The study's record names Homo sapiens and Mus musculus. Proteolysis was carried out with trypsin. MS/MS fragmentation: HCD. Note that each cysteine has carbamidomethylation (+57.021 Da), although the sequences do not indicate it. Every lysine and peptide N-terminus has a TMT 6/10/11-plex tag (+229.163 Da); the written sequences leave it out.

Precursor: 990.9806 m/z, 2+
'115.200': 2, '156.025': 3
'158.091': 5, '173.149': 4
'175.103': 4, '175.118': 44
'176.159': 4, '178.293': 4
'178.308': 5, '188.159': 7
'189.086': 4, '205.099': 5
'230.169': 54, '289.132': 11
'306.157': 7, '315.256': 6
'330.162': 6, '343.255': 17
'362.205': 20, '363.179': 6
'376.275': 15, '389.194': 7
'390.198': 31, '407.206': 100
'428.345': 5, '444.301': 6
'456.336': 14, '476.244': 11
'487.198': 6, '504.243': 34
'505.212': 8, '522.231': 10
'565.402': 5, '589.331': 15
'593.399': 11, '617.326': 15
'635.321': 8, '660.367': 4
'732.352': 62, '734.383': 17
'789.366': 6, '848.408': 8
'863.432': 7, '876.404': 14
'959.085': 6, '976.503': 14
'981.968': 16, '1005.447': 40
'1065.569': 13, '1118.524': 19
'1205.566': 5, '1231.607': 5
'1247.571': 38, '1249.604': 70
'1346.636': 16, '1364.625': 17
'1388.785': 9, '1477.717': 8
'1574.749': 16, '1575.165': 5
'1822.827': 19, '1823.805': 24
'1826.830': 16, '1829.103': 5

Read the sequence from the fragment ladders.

The precursor is at m/z 990.9806, its charge is 2+, and its neutral mass is 1979.947 Da.

y series, reading in from the C-terminus, initial value water plus a proton (19.018):
y1 175.118: +156.100 = R
y2 306.157: +131.039 = M
y3 407.206: +101.049 = T
y4 522.231: +115.025 = D
y5 635.321: +113.090 = L/I
y6 734.383: +99.062 = V
y7 863.432: +129.049 = E
y8 976.503: +113.071 = L/I
y ion 1249.604: +273.101 = a gap, perhaps C(+57.02) + L/I, or S + W
y ion 1364.625: +115.021 = D
y ion 1477.717: +113.092 = L/I
Between the last y ion and the whole peptide (MH+): 503.24 = a gap, perhaps C(+57.02) + N, after taking off the terminal +229.16

Beginning at a proton (1.007), read the b ions from the N-terminus:
b1 390.198: +389.191 = C(+57.02) with the terminal +229.16
b2 504.243: +114.045 = N
b3 617.326: +113.083 = L/I
b4 732.352: +115.026 = D
b5 789.366: +57.014 = G
b6 876.404: +87.038 = S
b7 1005.447: +129.043 = E
b8 1118.524: +113.077 = L/I
b9 1247.571: +129.047 = E
b10 1346.636: +99.065 = V
b12 1574.749: +228.113 = a gap, perhaps D + L/I, or E + V, or M + P
What remains between the final b ion and the whole peptide (MH+, less water)? 388.19 = residues left unassigned

Answer: the peptide is CNLDGSELEVIDTMR, with calculated mass 1979.950 Da. The mass differences alone cannot distinguish L from I.

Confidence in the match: confident, 99%
Ion assignments: 407.206 y3, 1249.604 y11, 732.352 b4, 230.169 tag ion, 175.118 y1, 1005.447 b7, 1247.571 b9, 504.243 b2, 390.198 b1, 362.205 a1, 1118.524 b8, 1364.625 y12, 734.383 y6, 1346.636 b10, 981.968 parent-H2O++, 1574.749 b12, 589.331 a3, 617.326 b3, 976.503 y8, 876.404 b6, 289.132 y2-NH3, 476.244 a2, 522.231 y4, 505.212 y4-NH3, 1477.717 y13, 848.408 a6, 635.321 y5, 306.157 y2, 863.432 y7, 389.194 y3-H2O, 789.366 b5, 330.162 internal-SEL, 1231.607 y11-H2O, 158.091 y1-NH3